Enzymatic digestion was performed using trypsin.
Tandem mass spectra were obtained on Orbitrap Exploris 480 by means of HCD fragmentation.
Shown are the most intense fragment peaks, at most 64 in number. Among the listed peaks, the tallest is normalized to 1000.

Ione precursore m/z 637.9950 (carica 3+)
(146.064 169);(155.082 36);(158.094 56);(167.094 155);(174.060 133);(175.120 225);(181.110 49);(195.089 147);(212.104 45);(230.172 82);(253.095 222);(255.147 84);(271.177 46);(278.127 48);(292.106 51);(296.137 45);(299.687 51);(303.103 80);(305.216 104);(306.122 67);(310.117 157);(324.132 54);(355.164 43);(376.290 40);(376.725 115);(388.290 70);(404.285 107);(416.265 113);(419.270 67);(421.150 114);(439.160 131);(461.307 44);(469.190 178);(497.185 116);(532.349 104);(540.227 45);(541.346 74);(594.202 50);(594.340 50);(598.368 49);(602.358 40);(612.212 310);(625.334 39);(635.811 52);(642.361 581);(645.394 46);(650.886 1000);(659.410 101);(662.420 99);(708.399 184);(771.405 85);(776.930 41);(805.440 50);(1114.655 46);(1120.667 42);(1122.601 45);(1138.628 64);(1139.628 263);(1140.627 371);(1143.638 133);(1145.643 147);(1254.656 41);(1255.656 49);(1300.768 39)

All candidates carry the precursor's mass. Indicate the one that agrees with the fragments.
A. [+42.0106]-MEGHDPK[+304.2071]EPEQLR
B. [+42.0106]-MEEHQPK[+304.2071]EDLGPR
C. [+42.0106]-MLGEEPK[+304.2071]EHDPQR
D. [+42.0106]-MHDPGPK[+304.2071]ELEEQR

(A)

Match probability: 0.99
Ions assigned:
* 146.064 = a1+
* 158.094 = y1-NH3+
* 167.094 = internal GH-CO
* 174.060 = b1+
* 175.120 = y1+
* 195.089 = internal GH
* 253.095 = internal HD
* 271.177 = y2-NH3+
* 303.103 = b2+
* 305.216 = intact tag
* 306.122 = internal EGH-H2O
* 310.117 = internal GHD
* 324.132 = internal EGH
* 355.164 = internal PEQ
* 416.265 = y3+
* 439.160 = internal EGHD
* 469.190 = a4+
* 497.185 = b4+
* 594.202 = b5-H2O+
* 602.358 = y7++
* 612.212 = b5+
* 625.334 = y5-NH3+
* 635.811 = b8++
* 642.361 = y5+
* 645.394 = internal DPK[+304.2071]
* 650.886 = y8++
* 659.410 = internal PK[+304.2071]E
* 708.399 = y9++
* 771.405 = y6+
* 776.930 = y10++
* 805.440 = y11++
* 1300.768 = y8+